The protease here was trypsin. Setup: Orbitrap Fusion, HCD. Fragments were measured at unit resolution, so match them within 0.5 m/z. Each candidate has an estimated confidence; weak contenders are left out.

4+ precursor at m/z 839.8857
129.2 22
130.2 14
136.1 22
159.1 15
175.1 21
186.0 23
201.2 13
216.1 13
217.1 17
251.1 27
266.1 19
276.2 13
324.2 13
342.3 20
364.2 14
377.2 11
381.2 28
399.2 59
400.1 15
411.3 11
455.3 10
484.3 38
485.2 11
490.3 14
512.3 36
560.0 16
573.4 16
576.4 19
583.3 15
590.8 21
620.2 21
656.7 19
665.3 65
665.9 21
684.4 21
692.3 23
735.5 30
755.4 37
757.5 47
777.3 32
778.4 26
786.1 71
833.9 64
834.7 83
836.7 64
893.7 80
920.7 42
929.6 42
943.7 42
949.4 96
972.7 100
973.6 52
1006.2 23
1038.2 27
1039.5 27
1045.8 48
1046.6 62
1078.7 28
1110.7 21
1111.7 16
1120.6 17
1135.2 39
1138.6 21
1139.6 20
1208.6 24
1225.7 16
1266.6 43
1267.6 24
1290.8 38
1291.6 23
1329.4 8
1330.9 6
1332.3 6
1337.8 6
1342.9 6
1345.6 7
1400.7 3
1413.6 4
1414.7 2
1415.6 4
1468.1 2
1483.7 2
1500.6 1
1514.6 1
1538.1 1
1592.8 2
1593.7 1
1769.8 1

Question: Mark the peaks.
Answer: 175.1 = y1 +R | 377.2 = y3 +AM | 490.3 = y4 +L | 684.4 = y6 +GH | 1208.6 = y10 | 1345.6 = y11 +H | 757.5 = y13^2+ +PA | 836.7 = y15^2+ +TG | 893.7 = y16^2+ +N | 972.7 = y18^2+ +SA | 1045.8 = y19^2+ +F | 1290.8 = y23^2+ | 949.4 = y26^3+ +AGH | 1039.5 = y29^3+ +TGI | 399.2 = b4 | 512.3 = b5 +I | 583.3 = b6 +A | 777.3 = b8 +GH | 1138.6 = b11 +PTY | 1266.6 = b12 +Q | 1413.6 = b13 +F | 1500.6 = b14 +S | 324.2 = b3-H2O | 381.2 = b4-H2O | 786.1 = b15^2+ or y14^2+ | 1006.2 = y28^3+ or b20^2+ | 136.1 = immonium Y | 400.1 = b4 isotope | 1267.6 = b12 isotope | 1414.7 = b13 isotope

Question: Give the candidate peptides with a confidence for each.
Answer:
* [Gln->pyro-Glu]-QETGIAGHPTYQFSANTGPAHYMTEGHLAMR, probability 99%

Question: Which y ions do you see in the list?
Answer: y1, y3, y4, y6, y10, y11, y13, y15, y16, y18, y19, y23, y26 and y29.

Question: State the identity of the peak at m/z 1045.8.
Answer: The signal at m/z 1045.8 corresponds to y19^2+, namely the last 19 residues (FSANTGPAHYMTEGHLAMR), charge 2+.